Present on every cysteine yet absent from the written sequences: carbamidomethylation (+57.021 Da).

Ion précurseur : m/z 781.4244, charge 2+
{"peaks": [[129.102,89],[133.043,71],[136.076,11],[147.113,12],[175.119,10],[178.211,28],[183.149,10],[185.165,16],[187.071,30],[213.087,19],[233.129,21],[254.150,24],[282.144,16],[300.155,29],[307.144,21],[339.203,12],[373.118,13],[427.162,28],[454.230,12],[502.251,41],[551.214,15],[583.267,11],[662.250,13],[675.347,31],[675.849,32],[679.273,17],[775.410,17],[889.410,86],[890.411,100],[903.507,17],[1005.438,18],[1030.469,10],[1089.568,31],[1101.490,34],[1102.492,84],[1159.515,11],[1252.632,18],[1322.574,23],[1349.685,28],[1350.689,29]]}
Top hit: VLPYGEKGELW(ox)VR - 99%
Elemental formula: C73H112N18O20
Calculated mass: 1560.8300 Da
Interpreted peaks:
| m/z | ion |
|---|---|
| 175.12 | y1 |
| 775.41 | y6 |
| 903.51 | y7 |
| 1089.57 | y9 |
| 1252.63 | y10 |
| 1349.69 | y11 |
| 675.35 | y11^2+ |
| 185.17 | a2 |
| 136.08 | imm Y |
| 675.85 | y11^2+ iso1 |
| 1350.69 | y11 iso1 |

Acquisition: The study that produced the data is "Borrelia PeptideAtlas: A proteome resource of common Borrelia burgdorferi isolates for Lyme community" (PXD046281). The sample was prepared from Borreliella burgdorferi. Experimental condition: run type: fraction series; strain: B31-5A4; extract: total proteome, high pH reversed-phase fractionation; fraction: fraction 6.